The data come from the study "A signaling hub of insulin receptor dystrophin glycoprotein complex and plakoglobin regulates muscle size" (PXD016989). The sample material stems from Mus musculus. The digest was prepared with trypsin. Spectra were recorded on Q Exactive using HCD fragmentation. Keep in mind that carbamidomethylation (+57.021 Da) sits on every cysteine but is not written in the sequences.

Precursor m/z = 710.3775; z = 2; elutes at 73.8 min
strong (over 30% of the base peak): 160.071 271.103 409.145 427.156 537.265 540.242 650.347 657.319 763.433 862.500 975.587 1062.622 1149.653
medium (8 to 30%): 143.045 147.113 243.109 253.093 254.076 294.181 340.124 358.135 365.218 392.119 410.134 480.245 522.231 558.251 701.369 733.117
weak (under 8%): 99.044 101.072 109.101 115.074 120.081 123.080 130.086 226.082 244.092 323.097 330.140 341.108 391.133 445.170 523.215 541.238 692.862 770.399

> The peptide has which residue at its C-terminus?
Lysine, symbol K.

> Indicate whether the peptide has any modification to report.
Yes: formylation on the N-terminus.

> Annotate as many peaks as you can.
147.113 is y1 | 294.181 is y2 | 365.218 is y3 | 480.245 is y4 | 537.265 is y5 | 650.347 is y6 | 763.433 is y7 | 862.500 is y8 | 975.587 is y9 | 1062.622 is y10 | 1149.653 is y11 | 143.045 is b1 | 271.103 is b2 | 358.135 is b3 | 445.170 is b4 | 558.251 is b5 | 657.319 is b6 | 770.399 is b7 | 130.086 is y1-17 | 253.093 is b2-18 | 254.076 is b2-17 | 340.124 is b3-18 | 341.108 is b3-17 | 427.156 is b4-18 | 540.242 is b5-18 | 243.109 is a2 | 330.140 is a3 | 701.369 is precursor-18^2 | 244.092 is internal GDA | 101.072 is Imm-Q | 120.081 is Imm-F

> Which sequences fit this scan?
[Formyl]-NQSSLVLIGDAFK
Match confidence: good, 90%
Also possible: none found

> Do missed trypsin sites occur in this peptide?
None.

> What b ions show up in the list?
b1, b2, b3, b4, b5, b6 and b7.

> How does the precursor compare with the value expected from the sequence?
m/z calculated: 710.3775. Resulting error: -0.1 ppm.

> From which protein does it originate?
Myomesin 2 (Myom2, Q14BI5), residues 1099 to 1111.